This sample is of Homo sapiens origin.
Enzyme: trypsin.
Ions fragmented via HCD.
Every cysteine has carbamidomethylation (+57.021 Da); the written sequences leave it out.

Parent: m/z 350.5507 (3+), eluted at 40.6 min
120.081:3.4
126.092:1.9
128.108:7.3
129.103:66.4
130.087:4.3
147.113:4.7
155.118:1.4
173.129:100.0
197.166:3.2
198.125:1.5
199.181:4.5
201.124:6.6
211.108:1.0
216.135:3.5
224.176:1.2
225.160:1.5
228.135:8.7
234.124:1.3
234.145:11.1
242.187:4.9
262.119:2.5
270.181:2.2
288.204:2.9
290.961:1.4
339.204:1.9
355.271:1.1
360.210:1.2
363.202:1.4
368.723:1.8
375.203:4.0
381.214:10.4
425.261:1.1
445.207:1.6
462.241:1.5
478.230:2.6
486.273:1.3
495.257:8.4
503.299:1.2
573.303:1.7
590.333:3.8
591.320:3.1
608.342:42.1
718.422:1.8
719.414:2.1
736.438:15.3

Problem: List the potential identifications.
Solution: SLIKLNFSK (secure)

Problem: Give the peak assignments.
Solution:
- a2, 173.129
- y1-H2O, 129.103
- y5, 608.342
- y6, 736.438
- y2, 234.145
- y3, 381.214
- LN internal, 228.135
- y4, 495.257
- b2, 201.124
- IK internal, 242.187
- y1, 147.113
- y1-NH3, 130.087
- LNF internal, 375.203
- y5-H2O, 590.333
- y2-H2O, 216.135
- immonium F, 120.081
- y5-NH3, 591.320
- y4-NH3, 478.230
- NF internal, 262.119
- y6-NH3, 719.414
- y6(2+), 368.723
- y6-H2O, 718.422
- y3-H2O, 363.202
- NF-CO internal, 234.124
- KLNF internal, 503.299
- y6-NH3(2+), 360.210
- LIK internal, 355.271
- y7(2+), 425.261

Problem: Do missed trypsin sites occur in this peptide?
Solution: Total missed: 1 (after K4).

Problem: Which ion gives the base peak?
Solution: The ion a2 accounts for m/z 173.129: the first 2 residues (SL), charge 1+, minus CO.